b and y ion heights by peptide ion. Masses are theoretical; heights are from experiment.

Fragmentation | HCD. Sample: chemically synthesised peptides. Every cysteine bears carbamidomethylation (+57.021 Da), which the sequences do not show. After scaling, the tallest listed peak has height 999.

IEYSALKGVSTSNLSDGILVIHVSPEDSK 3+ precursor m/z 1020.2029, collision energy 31
1595.828 [238] (y15)
1393.769 [222] (y13)
1350.690 [165] (b13)
1223.663 [455] (y11)
1191.629 [137] (y23(2+))
1149.615 [148] (b11)
1127.582 [176] (y22(2+))
1110.579 [506] (y10)
1049.537 [271] (y20(2+))
1048.567 [122] (b10)
1011.511 [999] (y9)
961.535 [417] (b9)
898.427 [957] (y8)
861.931 [196] (b17(2+))
761.368 [690] (y7)
697.388 [158] (y13(2+))
677.350 [271] (b6)
662.299 [980] (y6)
612.335 [236] (y11(2+))
575.267 [873] (y5)
564.266 [319] (b5)
506.259 [128] (y9(2+))
449.717 [125] (y8(2+))
406.197 [164] (b3)
349.172 [255] (y3)
243.134 [587] (b2)
234.145 [661] (y2)
147.113 [206] (y1)

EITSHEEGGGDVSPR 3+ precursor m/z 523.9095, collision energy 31
1002.449 [125] (y10)
873.406 [152] (y9)
744.363 [249] (y8)
687.342 [141] (y7)
664.297 [982] (y13(2+))
630.321 [223] (y6)
613.773 [185] (y12(2+))
573.299 [280] (y5)
570.257 [398] (y11(2+))
458.272 [666] (y4)
359.204 [999] (y3)
287.153 [39] (y5(2+))
272.172 [473] (y2)
243.134 [74] (b2)
229.640 [87] (y4(2+))
175.119 [235] (y1)

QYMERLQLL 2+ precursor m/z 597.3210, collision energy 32
1065.576 [176] (y8)
949.456 [196] (b7)
902.513 [999] (y7)
821.397 [168] (b6)
771.472 [315] (y6)
708.313 [43] (b5)
642.430 [171] (y5)
531.774 [125] (b8(2+))
292.129 [68] (b2)
245.186 [257] (y2)
132.102 [208] (y1)

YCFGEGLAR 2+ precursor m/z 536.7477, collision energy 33
909.425 [224] (y8)
749.394 [999] (y7)
602.326 [552] (y6)
545.304 [86] (y5)
455.216 [106] (y8(2+))
416.262 [148] (y4)
324.101 [311] (b2)
246.156 [45] (y2)
175.119 [235] (y1)

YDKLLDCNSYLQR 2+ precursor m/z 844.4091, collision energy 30
1281.626 [467] (y10)
1272.557 [22] (b10)
1168.542 [999] (y9)
1055.458 [882] (y8)
940.431 [526] (y7)
780.400 [116] (y6)
762.877 [122] (y12(2+))
748.388 [159] (b6)
705.364 [474] (y11(2+))
666.357 [86] (y5)
633.361 [155] (b5)
579.325 [31] (y4)
520.277 [555] (b4)
416.262 [88] (y3)
407.193 [200] (b3)
303.178 [86] (y2)
279.098 [72] (b2)
175.119 [142] (y1)

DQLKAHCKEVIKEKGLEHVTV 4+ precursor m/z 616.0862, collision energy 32
882.504 [80] (y8)
790.417 [87] (b13(2+))
754.409 [128] (y7)
748.404 [414] (b19(3+))
740.084 [168] (y19(3+))
715.381 [947] (b18(3+))
702.389 [109] (y18(3+))
693.368 [171] (b6)
669.695 [88] (b17(3+))
661.848 [184] (b11(2+))
605.306 [207] (b10(2+))
570.325 [180] (y10(2+))
569.979 [178] (b14(3+))
556.309 [88] (b5)
555.772 [112] (b9(2+))
491.250 [183] (b8(2+))
484.266 [47] (b12(3+))
455.261 [60] (y4)
357.177 [138] (b3)
318.202 [39] (y3)
244.093 [870] (b2)
228.134 [98] (y4(2+))
219.134 [999] (y2)
118.086 [264] (y1)
110.071 [295] (imm(H))

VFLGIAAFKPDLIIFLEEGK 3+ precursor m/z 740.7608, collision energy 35
1619.904 [11] (y14)
1548.867 [47] (y13)
1401.799 [71] (y12)
1385.819 [13] (b13)
1273.704 [559] (y11)
1272.735 [22] (b12)
1176.651 [29] (y10)
1159.651 [13] (b11)
1061.624 [87] (y9)
1061.103 [33] (y19(2+))
987.569 [171] (y18(2+))
948.540 [51] (y8)
931.027 [215] (y17(2+))
902.516 [42] (y16(2+))
845.974 [151] (y15(2+))
835.456 [214] (y7)
819.476 [13] (b8)
810.456 [64] (y14(2+))
774.937 [22] (y13(2+))
722.372 [314] (y6)
701.403 [116] (y12(2+))
637.356 [28] (y11(2+))
580.329 [12] (b11(2+))
575.304 [210] (y5)
530.334 [38] (b5)
462.219 [175] (y4)
417.250 [181] (b4)
360.228 [94] (b3)
333.177 [199] (y3)
247.144 [999] (b2)
204.134 [245] (y2)
147.113 [78] (y1)

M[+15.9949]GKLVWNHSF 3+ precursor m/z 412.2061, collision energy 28
902.452 [89] (y7)
845.434 [123] (b7)
789.368 [145] (y6)
690.299 [863] (y5)
545.312 [317] (b5)
544.288 [96] (y9(2+))
535.266 [60] (b9(2+))
504.220 [999] (y4)
491.750 [58] (b8(2+))
451.730 [95] (y7(2+))
446.243 [723] (b4)
423.221 [86] (b7(2+))
390.177 [790] (y3)
345.653 [124] (y5(2+))
333.159 [248] (b3)
253.118 [732] (y2)
205.064 [67] (b2)
166.086 [850] (y1)

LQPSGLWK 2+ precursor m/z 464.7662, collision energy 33
815.441 [20] (y7)
687.382 [999] (y6)
590.330 [82] (y5)
503.298 [72] (y4)
446.276 [15] (y3)
426.235 [18] (b4)
344.195 [153] (y6(2+))
333.192 [242] (y2)
242.150 [387] (b2)
147.113 [215] (y1)

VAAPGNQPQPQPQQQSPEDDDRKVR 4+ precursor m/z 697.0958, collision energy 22
1088.548 [59] (b11)
1074.525 [17] (y18(2+))
961.969 [389] (y16(2+))
913.443 [12] (y15(2+))
896.102 [16] (y24(3+))
872.423 [51] (y23(3+))
863.437 [175] (b9)
849.414 [999] (y14(2+))
848.744 [236] (y22(3+))
816.393 [9] (y21(3+))
759.372 [24] (y19(3+))
736.858 [58] (y12(2+))
716.686 [157] (y18(3+))
684.335 [9] (y17(3+))
672.829 [39] (y11(2+))
641.649 [350] (y16(3+))
638.326 [144] (b7)
609.298 [22] (y15(3+))
608.799 [43] (y10(2+))
566.612 [319] (y14(3+))
565.283 [13] (y9(2+))
510.267 [26] (b6)
491.574 [13] (y12(3+))
339.203 [9] (b4)
242.150 [149] (b3)
171.113 [102] (b2)

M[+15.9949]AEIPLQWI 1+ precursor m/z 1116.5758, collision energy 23
985.481 [316] (b8)
799.402 [260] (b7)
769.461 [69] (y6)
671.343 [57] (b6)
656.377 [999] (y5)
558.259 [52] (b5)
461.206 [115] (b4)
446.240 [33] (y3)
348.122 [50] (b3)
219.080 [31] (b2)

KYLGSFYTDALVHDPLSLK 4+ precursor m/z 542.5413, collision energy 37
1092.641 [67] (y10)
1021.604 [62] (y9)
954.481 [86] (b17(2+))
908.520 [238] (y8)
859.435 [70] (b7)
696.372 [509] (b6)
672.393 [299] (y6)
654.862 [176] (y12(2+))
604.338 [106] (y11(2+))
557.366 [999] (y5)
549.303 [268] (b5)
546.824 [117] (y10(2+))
511.306 [93] (y9(2+))
462.271 [69] (b4)
454.764 [146] (y8(2+))
405.229 [335] (y7(2+))
347.229 [294] (y3)
292.166 [47] (b2)
260.197 [240] (y2)
147.113 [595] (y1)

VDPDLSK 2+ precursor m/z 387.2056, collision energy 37
559.309 [526] (y5)
462.256 [401] (y4)
347.229 [439] (y3)
280.158 [243] (y5(2+))
234.145 [999] (y2)
215.103 [234] (b2)
147.113 [679] (y1)

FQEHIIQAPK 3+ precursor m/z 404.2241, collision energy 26
967.500 [38] (b8)
935.531 [11] (y8)
896.462 [43] (b7)
806.488 [144] (y7)
768.404 [94] (b6)
669.429 [507] (y6)
655.320 [198] (b5)
556.345 [912] (y5)
542.236 [430] (b4)
532.298 [330] (y9(2+))
484.253 [17] (b8(2+))
468.269 [375] (y8(2+))
448.735 [98] (b7(2+))
443.261 [413] (y4)
405.177 [44] (b3)
403.748 [570] (y7(2+))
384.706 [27] (b6(2+))
335.218 [38] (y6(2+))
328.164 [44] (b5(2+))
315.203 [416] (y3)
278.676 [35] (y5(2+))
276.134 [161] (b2)
271.622 [77] (b4(2+))
244.166 [999] (y2)
147.113 [147] (y1)